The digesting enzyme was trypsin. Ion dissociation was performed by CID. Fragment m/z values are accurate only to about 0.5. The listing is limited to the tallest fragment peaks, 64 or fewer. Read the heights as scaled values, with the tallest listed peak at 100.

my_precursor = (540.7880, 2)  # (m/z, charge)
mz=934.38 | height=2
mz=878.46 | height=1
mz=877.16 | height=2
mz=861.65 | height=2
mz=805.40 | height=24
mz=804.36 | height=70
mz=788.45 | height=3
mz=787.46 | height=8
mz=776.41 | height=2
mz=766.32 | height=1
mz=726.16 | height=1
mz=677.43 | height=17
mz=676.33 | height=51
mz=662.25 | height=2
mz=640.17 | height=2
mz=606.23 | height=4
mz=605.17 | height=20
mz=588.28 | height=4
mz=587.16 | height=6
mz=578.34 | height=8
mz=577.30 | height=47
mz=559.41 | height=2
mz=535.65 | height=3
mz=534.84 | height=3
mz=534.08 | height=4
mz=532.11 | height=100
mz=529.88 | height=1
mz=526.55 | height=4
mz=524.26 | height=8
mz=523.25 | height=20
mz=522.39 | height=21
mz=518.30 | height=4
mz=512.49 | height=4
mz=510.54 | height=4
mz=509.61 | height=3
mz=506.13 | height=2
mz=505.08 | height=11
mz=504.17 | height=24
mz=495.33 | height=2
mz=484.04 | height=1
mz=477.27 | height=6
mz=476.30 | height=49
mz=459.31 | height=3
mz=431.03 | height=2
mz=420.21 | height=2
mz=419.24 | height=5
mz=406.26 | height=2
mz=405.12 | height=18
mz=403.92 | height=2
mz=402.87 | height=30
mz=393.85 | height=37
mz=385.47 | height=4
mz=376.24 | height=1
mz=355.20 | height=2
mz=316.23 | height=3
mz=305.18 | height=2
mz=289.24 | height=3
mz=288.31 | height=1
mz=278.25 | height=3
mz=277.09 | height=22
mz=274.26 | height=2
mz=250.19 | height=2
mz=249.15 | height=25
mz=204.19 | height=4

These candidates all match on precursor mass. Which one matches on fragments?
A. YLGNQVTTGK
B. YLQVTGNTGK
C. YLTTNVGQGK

B.

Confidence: 99%
Labelled peaks: {"204.19": "y2", "249.15": "a2", "277.09": "b2", "289.24": "y6²⁺", "305.18": "y3", "393.85": "y8-H2O²⁺", "402.87": "y8²⁺", "405.12": "b3", "406.26": "b3 M+1", "419.24": "y4", "476.30": "y5", "477.27": "y5 M+1", "504.17": "b4", "505.08": "b4 M+1", "532.11": "prec-H2O²⁺", "577.30": "y6", "578.34": "y6 M+1", "587.16": "b5-H2O", "605.17": "b5", "606.23": "b5 M+1", "662.25": "b6", "676.33": "y7", "677.43": "y7 M+1", "776.41": "b7", "787.46": "y8-NH3", "788.45": "y8-NH3 M+1", "804.36": "y8", "805.40": "y8 M+1"}